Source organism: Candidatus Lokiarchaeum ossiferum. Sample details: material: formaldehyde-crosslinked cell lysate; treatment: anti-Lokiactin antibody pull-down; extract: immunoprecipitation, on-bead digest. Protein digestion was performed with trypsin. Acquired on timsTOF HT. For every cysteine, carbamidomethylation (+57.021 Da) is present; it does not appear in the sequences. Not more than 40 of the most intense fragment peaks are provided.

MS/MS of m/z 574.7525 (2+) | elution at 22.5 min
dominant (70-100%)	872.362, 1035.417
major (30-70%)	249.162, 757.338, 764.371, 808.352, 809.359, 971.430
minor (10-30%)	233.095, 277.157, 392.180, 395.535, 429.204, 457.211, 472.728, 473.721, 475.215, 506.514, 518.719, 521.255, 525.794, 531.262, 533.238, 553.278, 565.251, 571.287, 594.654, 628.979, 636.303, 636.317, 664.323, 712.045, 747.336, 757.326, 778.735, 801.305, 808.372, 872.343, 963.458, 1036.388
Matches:
1. LYDGM[Oxidation]NTYR, 0.98
Chemical formula: C49H73N13O17S; Matched intensity: 30%; Bonds covered: 4 of 8; Taxon: Candidatus Lokiarchaeum; Order taken from the database: G4-M5, N6-R9
Assigned peaks:
249.162 a2
277.157 b2
392.180 b3
553.278 y4
747.336 b7-CH4SO
757.326 y6
872.362 y7
1035.417 y8